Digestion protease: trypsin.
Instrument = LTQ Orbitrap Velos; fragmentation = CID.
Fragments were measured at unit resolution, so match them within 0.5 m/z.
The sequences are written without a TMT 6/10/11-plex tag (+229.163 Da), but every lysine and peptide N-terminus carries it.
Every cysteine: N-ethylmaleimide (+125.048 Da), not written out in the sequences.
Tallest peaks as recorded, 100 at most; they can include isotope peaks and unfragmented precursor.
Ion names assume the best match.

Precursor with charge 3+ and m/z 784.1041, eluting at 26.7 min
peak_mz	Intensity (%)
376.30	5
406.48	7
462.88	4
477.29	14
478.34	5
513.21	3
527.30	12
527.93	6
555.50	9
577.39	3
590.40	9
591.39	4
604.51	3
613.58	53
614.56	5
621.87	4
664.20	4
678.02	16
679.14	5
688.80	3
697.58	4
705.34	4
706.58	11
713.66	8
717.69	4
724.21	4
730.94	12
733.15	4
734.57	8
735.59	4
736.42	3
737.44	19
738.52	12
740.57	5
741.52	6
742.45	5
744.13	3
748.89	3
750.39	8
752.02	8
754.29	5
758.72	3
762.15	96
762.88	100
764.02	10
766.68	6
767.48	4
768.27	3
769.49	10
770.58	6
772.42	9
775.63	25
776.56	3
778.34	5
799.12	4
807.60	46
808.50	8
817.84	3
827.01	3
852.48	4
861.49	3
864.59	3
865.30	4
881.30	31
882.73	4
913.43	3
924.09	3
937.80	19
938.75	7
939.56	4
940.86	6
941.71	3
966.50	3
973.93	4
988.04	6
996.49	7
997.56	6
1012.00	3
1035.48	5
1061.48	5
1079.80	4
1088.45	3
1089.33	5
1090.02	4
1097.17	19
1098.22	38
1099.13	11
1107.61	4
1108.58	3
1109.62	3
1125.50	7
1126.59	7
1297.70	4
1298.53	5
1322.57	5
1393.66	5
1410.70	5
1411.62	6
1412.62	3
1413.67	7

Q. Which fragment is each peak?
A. 376.30 = y1, 477.29 = y2, 590.40 = y3, 737.44 = y4, 852.48 = y5, 996.49 = y7, 1125.50 = y8, 1297.70 = y10, 527.30 = b5++, 613.58 = b7++, 678.02 = b8++, 1411.62 = b9, 706.58 = b9++, 807.60 = b11++, 881.30 = b12++, 937.80 = b13++, 478.34 = y2 isotope, 591.39 = y3 isotope, 738.52 = y4 isotope, 1412.62 = b9 isotope

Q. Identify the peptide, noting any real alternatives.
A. KHSLEGDEGSDFITK
Estimated confidence: very strong

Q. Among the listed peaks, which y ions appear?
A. y1, y2, y3, y4, y5, y7, y8 and y10.